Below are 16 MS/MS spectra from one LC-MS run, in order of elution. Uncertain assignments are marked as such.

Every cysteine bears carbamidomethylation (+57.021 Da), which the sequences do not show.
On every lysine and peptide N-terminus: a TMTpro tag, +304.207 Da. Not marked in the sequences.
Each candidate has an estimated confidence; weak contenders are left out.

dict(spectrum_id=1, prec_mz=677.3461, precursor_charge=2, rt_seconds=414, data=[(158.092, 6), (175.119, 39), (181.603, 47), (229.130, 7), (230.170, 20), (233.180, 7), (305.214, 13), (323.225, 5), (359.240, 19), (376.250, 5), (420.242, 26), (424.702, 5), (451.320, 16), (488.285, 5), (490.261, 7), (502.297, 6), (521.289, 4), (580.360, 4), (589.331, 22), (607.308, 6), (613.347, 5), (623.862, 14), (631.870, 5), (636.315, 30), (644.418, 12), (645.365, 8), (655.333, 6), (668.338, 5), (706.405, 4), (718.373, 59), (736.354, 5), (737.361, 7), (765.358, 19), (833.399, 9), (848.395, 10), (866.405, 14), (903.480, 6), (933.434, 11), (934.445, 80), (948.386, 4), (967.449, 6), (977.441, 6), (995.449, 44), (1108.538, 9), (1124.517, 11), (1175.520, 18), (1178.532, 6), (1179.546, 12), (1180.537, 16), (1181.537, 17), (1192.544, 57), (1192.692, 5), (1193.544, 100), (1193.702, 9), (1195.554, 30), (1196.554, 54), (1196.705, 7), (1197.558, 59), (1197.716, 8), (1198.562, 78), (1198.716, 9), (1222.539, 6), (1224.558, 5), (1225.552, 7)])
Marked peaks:
ion	m/z
y1	175.119
y3	359.240
y4	488.285
y5	589.331
y6	718.373
y7	833.399
y8	934.445
b1	420.242
b2	521.289
b3	636.315
b4	765.358
b5	866.405
b6	995.449
b7	1108.538
y1-NH3	158.092
y2-NH3	229.130
b5-H2O	848.395
b6-H2O	977.441
a4	737.361
a6	967.449
p-H2O²⁺	668.338
tag ion	305.214
Peptide call: DTDETELAR - 99%
Calculated mass: 1352.6744 Da; Precursor mass error: +2.4 ppm; Observed mass: 1352.678 Da; Cleavage: one end was not made by the enzyme

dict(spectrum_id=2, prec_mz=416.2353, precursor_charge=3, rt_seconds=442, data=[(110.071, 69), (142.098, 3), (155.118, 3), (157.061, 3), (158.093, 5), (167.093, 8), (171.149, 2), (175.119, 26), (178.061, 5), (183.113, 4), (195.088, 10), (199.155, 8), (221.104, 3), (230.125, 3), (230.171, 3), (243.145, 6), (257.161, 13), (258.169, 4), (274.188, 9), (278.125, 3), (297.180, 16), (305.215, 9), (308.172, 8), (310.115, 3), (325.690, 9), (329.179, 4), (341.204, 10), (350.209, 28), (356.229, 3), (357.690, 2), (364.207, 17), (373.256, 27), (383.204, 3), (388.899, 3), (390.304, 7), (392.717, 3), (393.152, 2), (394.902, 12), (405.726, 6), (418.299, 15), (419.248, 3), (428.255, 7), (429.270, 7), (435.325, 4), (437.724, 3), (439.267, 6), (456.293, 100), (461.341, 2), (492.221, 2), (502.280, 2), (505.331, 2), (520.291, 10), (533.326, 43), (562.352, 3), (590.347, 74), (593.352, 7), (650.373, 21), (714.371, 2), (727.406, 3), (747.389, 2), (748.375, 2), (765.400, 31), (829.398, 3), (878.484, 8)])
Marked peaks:
ion	m/z
y1	175.119
y2	274.188
y3	373.256
y4	520.291
y5²⁺	329.179
y6	714.371
y6²⁺	357.690
y7	829.398
b1	418.299
b2	533.326
b3	590.347
b4	727.406
b4²⁺	364.207
b5²⁺	437.724
y1-NH3	158.093
y2-NH3	257.161
y3-NH3	356.229
y4-CH4SO	456.293
y4-H2O	502.280
y5-CH4SO	593.352
y5-CH4SO²⁺	297.180
y6-CH4SO	650.373
y6-CH4SO²⁺	325.690
y7-CH4SO	765.400
a1	390.304
a2	505.331
a3	562.352
p-CH4SO³⁺	394.902
GH-CO internal	167.093
GH internal	195.088
DGH internal	310.115
Imm-H	110.071
tag ion	305.215
Peptide call: LDGHM[Oxidation]VVR - 99%
Calculated mass: 1245.6824 Da; Precursor mass error: +1.3 ppm; Observed mass: 1245.684 Da; Cleavage: one end was not made by the enzyme

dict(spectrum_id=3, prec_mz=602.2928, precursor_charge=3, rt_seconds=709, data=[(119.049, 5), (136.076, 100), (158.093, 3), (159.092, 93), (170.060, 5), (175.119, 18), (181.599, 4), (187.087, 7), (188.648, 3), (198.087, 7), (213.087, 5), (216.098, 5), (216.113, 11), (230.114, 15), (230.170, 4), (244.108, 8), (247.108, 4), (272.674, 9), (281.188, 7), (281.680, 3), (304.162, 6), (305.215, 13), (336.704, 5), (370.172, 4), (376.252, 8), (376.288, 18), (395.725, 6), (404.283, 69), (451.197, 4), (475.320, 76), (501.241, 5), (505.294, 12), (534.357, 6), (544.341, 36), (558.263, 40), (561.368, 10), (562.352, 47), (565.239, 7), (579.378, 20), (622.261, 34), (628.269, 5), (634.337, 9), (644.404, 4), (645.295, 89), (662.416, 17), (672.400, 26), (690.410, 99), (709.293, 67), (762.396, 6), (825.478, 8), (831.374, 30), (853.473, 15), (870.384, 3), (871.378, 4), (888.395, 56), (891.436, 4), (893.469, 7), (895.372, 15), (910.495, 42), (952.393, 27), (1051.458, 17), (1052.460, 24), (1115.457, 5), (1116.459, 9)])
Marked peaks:
ion	m/z
y1	175.119
y2	304.162
y3	451.197
y4	565.239
y5	622.261
y6	709.293
y7	895.372
y8	952.393
y9	1115.457
b1	404.283
b2	475.320
b3	562.352
b4	690.410
b5	853.473
b6	910.495
y1-NH3	158.093
y4-CH4SO	501.241
y5-CH4SO	558.263
y6-CH4SO	645.295
y7-CH4SO	831.374
y8-CH4SO	888.395
y9-CH4SO	1051.458
b3-H2O	544.341
b4-H2O	672.400
b6-NH3	893.469
a1	376.288
a3	534.357
a4	662.416
a5	825.478
SQ-H2O internal	198.087
SQ internal	216.098
GW-CO internal	216.113
GW internal	244.108
Imm-Y	136.076
Imm-W	159.092
tag ion	305.215
Peptide call: VASQYGWSGNM[Oxidation]ER - 99%
Calculated mass: 1803.8535 Da; Precursor mass error: +1.7 ppm; Observed mass: 1803.857 Da; Cleavage: one end was not made by the enzyme

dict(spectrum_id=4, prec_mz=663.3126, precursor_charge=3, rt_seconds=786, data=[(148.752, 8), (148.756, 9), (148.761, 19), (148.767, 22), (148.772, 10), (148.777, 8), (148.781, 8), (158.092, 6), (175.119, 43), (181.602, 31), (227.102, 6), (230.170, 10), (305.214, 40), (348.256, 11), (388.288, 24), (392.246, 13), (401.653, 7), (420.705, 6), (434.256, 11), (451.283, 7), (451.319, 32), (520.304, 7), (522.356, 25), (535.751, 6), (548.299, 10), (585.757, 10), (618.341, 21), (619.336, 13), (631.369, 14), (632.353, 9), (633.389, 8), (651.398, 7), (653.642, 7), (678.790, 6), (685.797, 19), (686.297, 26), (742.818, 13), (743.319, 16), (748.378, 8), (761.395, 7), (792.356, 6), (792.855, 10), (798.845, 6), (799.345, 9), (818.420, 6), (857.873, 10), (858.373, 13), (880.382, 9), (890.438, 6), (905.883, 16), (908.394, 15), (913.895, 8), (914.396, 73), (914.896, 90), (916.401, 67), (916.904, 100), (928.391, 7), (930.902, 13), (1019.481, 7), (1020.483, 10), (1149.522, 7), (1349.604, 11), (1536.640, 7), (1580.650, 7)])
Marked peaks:
ion	m/z
y1	175.119
y5	632.353
y6	761.395
y7	890.438
y8	1019.481
y9²⁺	585.757
y11²⁺	685.797
y13²⁺	798.845
b1	392.246
b3	618.341
b5	818.420
y1-NH3	158.092
tag ion	305.214
y11²⁺ M+1	686.297
y13²⁺ M+1	799.345
Peptide call: SPEAEEEEEQVMVR and a sodium ion in place of a proton (+21.982 Da), position not fixed by the fragments - 40%; alternatively something else - 60%
Observed mass: 1986.916 Da

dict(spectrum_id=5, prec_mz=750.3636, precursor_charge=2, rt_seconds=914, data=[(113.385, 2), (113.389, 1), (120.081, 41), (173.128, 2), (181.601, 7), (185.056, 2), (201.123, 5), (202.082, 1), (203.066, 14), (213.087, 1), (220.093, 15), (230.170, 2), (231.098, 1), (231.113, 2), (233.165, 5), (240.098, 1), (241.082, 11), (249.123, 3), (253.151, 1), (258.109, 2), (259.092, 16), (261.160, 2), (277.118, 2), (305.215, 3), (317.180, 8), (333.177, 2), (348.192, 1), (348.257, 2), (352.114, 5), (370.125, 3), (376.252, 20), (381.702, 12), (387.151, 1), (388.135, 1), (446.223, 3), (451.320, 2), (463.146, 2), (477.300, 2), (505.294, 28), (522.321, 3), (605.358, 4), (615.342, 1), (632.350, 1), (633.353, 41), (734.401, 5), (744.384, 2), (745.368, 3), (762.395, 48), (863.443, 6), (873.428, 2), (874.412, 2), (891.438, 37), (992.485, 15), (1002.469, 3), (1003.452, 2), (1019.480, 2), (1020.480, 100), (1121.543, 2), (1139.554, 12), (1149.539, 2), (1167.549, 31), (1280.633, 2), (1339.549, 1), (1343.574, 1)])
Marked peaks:
ion	m/z
y2	220.093
y3	333.177
b1	376.252
b2	505.294
b3	633.353
b4	762.395
b5	891.438
b6	1020.480
b7	1167.549
b8	1280.633
y2-H2O	202.082
y2-NH3	203.066
b3-H2O	615.342
b4-H2O	744.384
b4-NH3	745.368
b5-H2O	873.428
b5-NH3	874.412
b6-H2O	1002.469
b6-NH3	1003.452
b7-H2O	1149.539
a1	348.257
a2	477.300
a3	605.358
a4	734.401
a5	863.443
a6	992.485
a7	1139.554
IS-CO internal	173.128
IS internal	201.123
EE-CO internal	231.098
FI-CO internal	233.165
EQ-H2O internal	240.098
EE-H2O internal	241.082
EF-CO internal	249.123
EQ internal	258.109
EE internal	259.092
FI internal	261.160
EF internal	277.118
FIS internal	348.192
EEE-H2O internal	370.125
EQE internal	387.151
EEE internal	388.135
Imm-F	120.081
tag ion	305.215
Peptide call: AEQEEEFISN - 99%
Calculated mass: 1498.7112 Da; Precursor mass error: +1.0 ppm; Observed mass: 1498.713 Da; Cleavage: one end was not made by the enzyme

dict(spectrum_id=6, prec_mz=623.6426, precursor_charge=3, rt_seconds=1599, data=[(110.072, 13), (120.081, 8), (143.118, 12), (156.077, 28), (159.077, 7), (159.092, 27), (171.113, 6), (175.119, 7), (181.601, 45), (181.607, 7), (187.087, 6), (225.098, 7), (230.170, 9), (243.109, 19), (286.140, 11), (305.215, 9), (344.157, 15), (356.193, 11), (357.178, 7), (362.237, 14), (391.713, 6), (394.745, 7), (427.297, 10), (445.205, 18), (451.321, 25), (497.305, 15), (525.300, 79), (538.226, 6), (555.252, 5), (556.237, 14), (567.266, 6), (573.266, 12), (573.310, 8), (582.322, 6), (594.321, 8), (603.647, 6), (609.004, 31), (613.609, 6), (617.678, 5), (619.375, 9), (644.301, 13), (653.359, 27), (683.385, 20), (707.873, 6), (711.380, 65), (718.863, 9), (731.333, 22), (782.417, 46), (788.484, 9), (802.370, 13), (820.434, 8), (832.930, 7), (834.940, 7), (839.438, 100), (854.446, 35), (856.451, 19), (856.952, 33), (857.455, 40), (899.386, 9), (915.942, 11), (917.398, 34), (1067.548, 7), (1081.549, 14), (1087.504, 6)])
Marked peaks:
ion	m/z
y1	156.077
y2	243.109
y3	344.157
y4	445.205
y5	573.266
y6	644.301
y7	731.333
y8	802.370
y9	917.398
y11	1087.504
b1	362.237
b2	525.300
b3	711.380
b4	782.417
b5	839.438
b7	1067.548
y2-H2O	225.098
y5-H2O	555.252
y5-NH3	556.237
y9-H2O	899.386
a2	497.305
a3	683.385
GL-CO internal	143.118
AS internal	159.077
GL internal	171.113
GLD internal	286.140
AGLD internal	357.178
Imm-H	110.072
Imm-W	159.092
tag ion	305.215
Peptide call: GYWAGLDASAQTTSH - 99%
Calculated mass: 1867.9025 Da; Precursor mass error: +1.8 ppm; Observed mass: 1867.906 Da; Cleavage: one end was not made by the enzyme

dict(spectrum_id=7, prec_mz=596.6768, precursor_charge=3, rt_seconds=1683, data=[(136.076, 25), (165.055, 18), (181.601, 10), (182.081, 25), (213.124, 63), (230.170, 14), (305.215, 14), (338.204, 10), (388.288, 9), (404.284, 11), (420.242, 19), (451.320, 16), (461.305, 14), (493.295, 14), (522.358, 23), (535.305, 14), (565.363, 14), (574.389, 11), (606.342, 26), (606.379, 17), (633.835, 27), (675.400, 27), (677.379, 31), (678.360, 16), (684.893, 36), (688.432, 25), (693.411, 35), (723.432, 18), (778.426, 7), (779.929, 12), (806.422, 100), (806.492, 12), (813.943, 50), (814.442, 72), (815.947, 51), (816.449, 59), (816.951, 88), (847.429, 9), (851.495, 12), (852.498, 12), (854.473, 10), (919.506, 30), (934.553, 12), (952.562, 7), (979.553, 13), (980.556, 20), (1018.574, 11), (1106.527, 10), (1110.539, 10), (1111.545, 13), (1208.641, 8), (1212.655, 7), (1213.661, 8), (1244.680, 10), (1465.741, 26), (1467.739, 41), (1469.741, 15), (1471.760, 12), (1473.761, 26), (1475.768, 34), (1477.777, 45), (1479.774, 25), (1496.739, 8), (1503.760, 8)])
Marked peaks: -
Peptide call: unknown
Observed mass: 1787.009 Da

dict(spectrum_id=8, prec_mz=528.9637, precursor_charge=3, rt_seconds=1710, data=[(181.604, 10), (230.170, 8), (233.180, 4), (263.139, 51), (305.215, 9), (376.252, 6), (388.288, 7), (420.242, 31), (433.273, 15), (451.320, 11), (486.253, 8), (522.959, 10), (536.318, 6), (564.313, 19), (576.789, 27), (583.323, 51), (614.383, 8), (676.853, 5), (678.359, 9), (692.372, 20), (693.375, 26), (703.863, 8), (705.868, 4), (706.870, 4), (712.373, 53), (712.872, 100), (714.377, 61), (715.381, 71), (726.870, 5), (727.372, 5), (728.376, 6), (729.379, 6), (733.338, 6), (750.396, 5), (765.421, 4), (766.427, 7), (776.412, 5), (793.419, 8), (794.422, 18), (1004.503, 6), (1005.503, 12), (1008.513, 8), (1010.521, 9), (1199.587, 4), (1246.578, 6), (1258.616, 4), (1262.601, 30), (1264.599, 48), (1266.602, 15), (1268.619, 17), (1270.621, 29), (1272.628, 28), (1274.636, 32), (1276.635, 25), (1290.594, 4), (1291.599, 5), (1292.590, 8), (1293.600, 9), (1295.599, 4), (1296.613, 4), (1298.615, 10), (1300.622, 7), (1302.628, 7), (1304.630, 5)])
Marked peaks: -
Peptide call: no peptide assigned
Observed mass: 1583.869 Da

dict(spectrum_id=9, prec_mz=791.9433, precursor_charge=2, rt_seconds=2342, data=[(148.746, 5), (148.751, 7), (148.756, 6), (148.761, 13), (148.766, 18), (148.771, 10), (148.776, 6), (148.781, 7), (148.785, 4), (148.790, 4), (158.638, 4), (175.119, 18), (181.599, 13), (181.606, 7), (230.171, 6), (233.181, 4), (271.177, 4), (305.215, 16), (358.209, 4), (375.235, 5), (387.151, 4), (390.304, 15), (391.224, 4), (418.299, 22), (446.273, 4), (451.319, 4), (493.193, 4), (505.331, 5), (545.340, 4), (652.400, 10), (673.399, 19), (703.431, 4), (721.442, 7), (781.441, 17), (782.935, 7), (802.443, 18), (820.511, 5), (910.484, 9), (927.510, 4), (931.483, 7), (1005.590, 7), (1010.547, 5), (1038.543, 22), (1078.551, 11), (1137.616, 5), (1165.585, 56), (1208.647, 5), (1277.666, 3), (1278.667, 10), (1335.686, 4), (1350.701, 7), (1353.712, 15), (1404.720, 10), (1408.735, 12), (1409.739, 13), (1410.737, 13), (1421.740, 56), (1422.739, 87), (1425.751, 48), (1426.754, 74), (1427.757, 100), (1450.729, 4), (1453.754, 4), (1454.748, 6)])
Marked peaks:
ion	m/z
y1	175.119
y3	375.235
y4	446.273
y5	545.340
y6	673.399
y7	802.443
y8	931.483
y9	1078.551
y10	1165.585
b1	418.299
b2	505.331
b3	652.400
b4	781.441
b5	910.484
b6	1038.543
b7	1137.616
b8	1208.647
y2-NH3	271.177
y3-NH3	358.209
b9-H2O	1277.666
a1	390.304
a6	1010.547
p-H2O²⁺	782.935
EEQ internal	387.151
SFEE internal	493.193
tag ion	305.215
Peptide call: ISFEEQVASIR - 99%
Calculated mass: 1581.8687 Da; Precursor mass error: +2.1 ppm; Observed mass: 1581.872 Da; Cleavage: one end was not made by the enzyme

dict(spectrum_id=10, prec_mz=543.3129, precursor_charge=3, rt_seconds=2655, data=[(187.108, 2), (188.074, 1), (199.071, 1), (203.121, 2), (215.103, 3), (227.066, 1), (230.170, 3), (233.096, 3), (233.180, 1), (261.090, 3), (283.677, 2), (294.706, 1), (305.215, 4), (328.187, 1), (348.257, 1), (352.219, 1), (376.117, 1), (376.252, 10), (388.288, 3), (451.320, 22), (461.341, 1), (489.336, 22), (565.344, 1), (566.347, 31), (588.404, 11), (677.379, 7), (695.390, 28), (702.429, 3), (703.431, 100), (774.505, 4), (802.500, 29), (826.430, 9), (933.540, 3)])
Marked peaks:
ion	m/z
y1	451.320
y2	566.347
y2²⁺	283.677
y3	695.390
y4	826.430
b1	376.252
b2	489.336
b3	588.404
b4	703.431
b5	802.500
b6	933.540
y3-H2O	677.379
a1	348.257
a2	461.341
a5	774.505
VD-CO internal	187.108
VD internal	215.103
ME-CO internal	233.096
ME internal	261.090
LVD internal	328.187
MED internal	376.117
tag ion	305.215
Peptide call: ALVDVMEDK - 99%
Calculated mass: 1626.9148 Da; Precursor mass error: +1.3 ppm; Observed mass: 1626.917 Da; Cleavage: one end was not made by the enzyme

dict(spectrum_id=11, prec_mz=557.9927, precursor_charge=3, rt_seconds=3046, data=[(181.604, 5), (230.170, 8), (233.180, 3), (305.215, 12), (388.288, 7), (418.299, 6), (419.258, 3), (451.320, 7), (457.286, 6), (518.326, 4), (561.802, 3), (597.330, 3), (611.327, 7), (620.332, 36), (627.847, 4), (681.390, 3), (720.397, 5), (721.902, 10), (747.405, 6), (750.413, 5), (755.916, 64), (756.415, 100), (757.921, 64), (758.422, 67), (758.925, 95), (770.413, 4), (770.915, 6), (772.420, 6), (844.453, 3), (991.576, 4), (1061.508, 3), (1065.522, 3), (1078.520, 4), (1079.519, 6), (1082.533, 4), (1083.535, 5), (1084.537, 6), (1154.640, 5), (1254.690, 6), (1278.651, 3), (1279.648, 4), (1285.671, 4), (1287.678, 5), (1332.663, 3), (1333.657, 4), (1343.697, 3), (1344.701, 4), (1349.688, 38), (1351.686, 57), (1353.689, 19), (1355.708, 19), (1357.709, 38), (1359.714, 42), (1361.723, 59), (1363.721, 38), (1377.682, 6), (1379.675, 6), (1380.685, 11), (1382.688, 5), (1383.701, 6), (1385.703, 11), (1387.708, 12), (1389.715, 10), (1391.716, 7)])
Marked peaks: -
Peptide call: not identified
Observed mass: 1670.956 Da

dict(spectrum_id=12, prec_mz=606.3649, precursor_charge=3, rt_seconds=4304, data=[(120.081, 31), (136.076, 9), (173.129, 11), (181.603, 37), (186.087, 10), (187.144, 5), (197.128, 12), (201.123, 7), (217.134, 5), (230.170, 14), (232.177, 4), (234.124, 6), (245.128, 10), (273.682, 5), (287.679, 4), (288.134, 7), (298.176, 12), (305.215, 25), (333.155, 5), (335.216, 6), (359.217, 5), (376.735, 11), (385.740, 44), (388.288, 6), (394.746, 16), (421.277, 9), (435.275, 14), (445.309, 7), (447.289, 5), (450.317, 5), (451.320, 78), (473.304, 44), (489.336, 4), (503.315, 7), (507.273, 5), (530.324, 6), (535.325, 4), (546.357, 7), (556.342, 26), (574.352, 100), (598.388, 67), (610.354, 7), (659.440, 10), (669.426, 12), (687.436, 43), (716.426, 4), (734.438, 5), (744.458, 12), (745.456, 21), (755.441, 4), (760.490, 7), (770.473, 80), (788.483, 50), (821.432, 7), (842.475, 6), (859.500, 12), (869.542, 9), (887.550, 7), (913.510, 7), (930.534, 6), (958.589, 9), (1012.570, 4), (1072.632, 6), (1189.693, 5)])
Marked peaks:
ion	m/z
y1	451.320
y2	598.388
y3	745.456
y4	859.500
y5	930.534
b2	473.304
b3	574.352
b4	687.436
b5	788.483
b6	887.550
b7	958.589
b8	1072.632
y4-NH3	842.475
y5-NH3	913.510
y6-NH3	1012.570
b3-H2O	556.342
b4-H2O	669.426
b5-H2O	770.473
b6-H2O	869.542
a2	445.309
a3	546.357
a4	659.440
a5	760.490
TV-CO internal	173.129
AN internal	186.087
TV internal	201.123
ANF internal	333.155
Imm-F	120.081
tag ion	305.215
Peptide call: PATLTVANFFK - 99%
Calculated mass: 1816.0744 Da; Precursor mass error: -0.8 ppm; Observed mass: 1816.073 Da

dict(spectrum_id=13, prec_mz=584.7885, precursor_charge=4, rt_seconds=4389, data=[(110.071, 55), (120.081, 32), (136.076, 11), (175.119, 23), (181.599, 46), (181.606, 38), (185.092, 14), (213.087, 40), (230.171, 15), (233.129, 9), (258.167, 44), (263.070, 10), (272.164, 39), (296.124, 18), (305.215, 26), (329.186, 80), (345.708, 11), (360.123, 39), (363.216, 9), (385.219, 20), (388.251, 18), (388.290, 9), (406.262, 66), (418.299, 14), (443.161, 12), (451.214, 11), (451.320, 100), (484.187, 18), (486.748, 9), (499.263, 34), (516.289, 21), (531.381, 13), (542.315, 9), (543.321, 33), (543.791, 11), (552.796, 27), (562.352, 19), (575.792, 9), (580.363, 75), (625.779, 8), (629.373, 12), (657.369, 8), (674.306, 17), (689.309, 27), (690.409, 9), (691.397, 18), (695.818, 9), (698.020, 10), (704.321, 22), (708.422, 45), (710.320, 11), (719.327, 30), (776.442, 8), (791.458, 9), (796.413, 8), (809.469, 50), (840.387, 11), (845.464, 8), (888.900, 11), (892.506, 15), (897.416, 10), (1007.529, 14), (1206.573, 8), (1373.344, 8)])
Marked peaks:
ion	m/z
y1	175.119
y4	516.289
y5	629.373
y6	776.442
y11²⁺	719.327
y13²⁺	840.387
y14²⁺	897.416
b1	406.262
b2	543.321
b2²⁺	272.164
b3	657.369
b3²⁺	329.186
y3-NH3	385.219
y4-NH3	499.263
y7-H2O	845.464
y11-H2O²⁺	710.320
y14-NH3²⁺	888.900
Imm-H	110.071
Imm-F	120.081
Imm-Y	136.076
tag ion	305.215
Peptide call: THNLEPYFESFINNLR + a calcium ion in place of two protons (+37.947 Da) (site open) - 90%
Observed mass: 2335.125 Da

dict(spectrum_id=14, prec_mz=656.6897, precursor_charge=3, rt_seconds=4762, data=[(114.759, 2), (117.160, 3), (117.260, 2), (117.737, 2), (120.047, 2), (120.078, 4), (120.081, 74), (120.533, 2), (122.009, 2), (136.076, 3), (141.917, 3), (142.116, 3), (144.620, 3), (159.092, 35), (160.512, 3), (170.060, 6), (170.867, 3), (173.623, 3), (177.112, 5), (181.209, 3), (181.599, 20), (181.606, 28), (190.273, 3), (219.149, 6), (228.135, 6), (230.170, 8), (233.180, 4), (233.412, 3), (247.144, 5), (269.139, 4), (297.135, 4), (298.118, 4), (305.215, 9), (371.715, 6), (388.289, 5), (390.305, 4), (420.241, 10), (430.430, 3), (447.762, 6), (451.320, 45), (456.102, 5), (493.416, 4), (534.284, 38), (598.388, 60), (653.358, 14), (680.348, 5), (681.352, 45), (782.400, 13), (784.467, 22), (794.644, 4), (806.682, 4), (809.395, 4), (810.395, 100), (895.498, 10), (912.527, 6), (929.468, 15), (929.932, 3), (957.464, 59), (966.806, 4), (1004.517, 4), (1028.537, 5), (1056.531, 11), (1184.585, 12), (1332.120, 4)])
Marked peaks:
ion	m/z
y1	451.320
y2	598.388
y3	784.467
y4	912.527
b1	420.241
b2	534.284
b3	681.352
b4	810.395
b5	957.464
b6	1056.531
b7	1184.585
y4-NH3	895.498
a3	653.358
a4	782.400
a5	929.468
a6	1028.537
FV-CO internal	219.149
VQ internal	228.135
FV internal	247.144
Imm-F	120.081
Imm-W	159.092
tag ion	305.215
Peptide call: DNFEFVQWFK - 99%
Calculated mass: 1967.0438 Da; Precursor mass error: +1.7 ppm; Observed mass: 1967.047 Da; Cleavage: one end was not made by the enzyme

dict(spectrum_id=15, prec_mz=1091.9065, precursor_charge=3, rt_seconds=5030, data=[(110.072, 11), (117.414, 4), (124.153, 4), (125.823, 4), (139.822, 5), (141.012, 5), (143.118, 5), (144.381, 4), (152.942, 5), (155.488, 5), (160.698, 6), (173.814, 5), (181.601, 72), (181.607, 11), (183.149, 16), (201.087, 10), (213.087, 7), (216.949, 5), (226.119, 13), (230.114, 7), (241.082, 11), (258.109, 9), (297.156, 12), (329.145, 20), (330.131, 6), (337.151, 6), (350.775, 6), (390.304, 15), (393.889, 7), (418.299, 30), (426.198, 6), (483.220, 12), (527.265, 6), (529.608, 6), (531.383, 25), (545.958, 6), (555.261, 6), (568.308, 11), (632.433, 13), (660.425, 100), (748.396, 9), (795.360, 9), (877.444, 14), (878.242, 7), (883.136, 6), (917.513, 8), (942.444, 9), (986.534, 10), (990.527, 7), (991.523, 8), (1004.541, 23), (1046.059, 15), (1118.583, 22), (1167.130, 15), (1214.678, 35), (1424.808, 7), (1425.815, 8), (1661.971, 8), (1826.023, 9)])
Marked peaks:
ion	m/z
b1	418.299
b2	531.383
b3	660.425
b5	917.513
b6	1004.541
b8	1214.678
b10	1424.808
b16²⁺	1046.059
y2-H2O	201.087
y3-H2O	329.145
y3-NH3	330.131
b6-H2O	986.534
a1	390.304
a3	632.433
QP internal	226.119
QE-CO internal	230.114
QE internal	258.109
PQA internal	297.156
PQAE internal	426.198
PQAEG internal	483.220
PCSPI internal	555.261
Imm-H	110.072
b10 M+1	1425.815
Peptide call: LLEPCSPIPILTDAHELQPQAEGIQEA - 90%
Calculated mass: 3272.6923 Da; Precursor mass error: +1.6 ppm; Observed mass: 3272.698 Da; Cleavage: one end was not made by the enzyme

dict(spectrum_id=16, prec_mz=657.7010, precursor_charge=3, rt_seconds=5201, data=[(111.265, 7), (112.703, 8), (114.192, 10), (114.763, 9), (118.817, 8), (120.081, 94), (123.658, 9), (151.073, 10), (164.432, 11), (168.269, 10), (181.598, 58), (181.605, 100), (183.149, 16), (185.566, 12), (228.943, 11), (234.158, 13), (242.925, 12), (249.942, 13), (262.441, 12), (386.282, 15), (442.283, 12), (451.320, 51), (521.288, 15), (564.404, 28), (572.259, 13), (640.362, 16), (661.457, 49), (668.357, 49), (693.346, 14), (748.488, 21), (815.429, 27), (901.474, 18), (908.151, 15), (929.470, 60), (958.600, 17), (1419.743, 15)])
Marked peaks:
ion	m/z
y1	451.320
y2	564.404
y3	661.457
y4	748.488
b2	521.288
b3	668.357
b4	815.429
b5	929.470
a3	640.362
a5	901.474
Imm-F	120.081
Peptide call: ESFFNFFSPLK - 99%
Calculated mass: 1970.0799 Da; Precursor mass error: +0.7 ppm; Observed mass: 1970.081 Da; Cleavage: one end was not made by the enzyme

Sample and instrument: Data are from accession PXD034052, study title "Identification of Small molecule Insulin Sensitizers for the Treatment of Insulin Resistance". Origin (species): Mus musculus. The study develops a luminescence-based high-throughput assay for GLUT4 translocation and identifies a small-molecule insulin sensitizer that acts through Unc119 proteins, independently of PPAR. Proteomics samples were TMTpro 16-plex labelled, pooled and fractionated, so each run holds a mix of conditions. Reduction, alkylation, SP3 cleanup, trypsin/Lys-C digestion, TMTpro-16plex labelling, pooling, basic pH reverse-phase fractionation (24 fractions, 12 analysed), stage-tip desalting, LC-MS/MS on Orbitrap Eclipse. Recorded for this sample: multiplex: pooled TMTpro-16plex channels of mixed experimental conditions. For digestion, trypsin was used. Instrument and fragmentation method: Orbitrap Eclipse, HCD.